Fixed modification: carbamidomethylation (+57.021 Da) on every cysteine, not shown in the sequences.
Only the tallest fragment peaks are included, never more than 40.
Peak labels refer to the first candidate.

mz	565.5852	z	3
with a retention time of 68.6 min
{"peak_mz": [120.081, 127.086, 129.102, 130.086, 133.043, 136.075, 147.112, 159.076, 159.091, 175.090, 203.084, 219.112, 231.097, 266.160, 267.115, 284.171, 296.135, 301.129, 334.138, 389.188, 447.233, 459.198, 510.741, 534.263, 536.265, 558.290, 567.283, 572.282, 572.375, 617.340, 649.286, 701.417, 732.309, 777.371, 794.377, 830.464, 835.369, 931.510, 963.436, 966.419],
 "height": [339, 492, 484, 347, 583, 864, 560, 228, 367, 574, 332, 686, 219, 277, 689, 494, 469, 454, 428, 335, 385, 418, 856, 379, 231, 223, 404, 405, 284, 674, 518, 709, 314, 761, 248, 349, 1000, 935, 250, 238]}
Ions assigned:
  129.10 y1-H2O
  130.09 y1-NH3
  133.04 imm. C(cam)
  136.08 imm. Y
  147.11 y1
  159.08 b2
  266.16 y2-H2O
  284.17 y2
  296.14 b3
  389.19 y6++
  447.23 y3
  459.20 b4
  572.28 b5
  617.34 y5
  732.31 b6
  777.37 y6
  963.44 y8
ID: TGHYLCN(deam)ACGLYHK
Certainty: almost certain, 99%
Explained intensity: 42%
Backbone bonds with an ion: 10 of 13
Order taken from the database: T1-G2, N7-A8, G10-L11

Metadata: The biological source of the sample is Homo sapiens. Fragmented using HCD.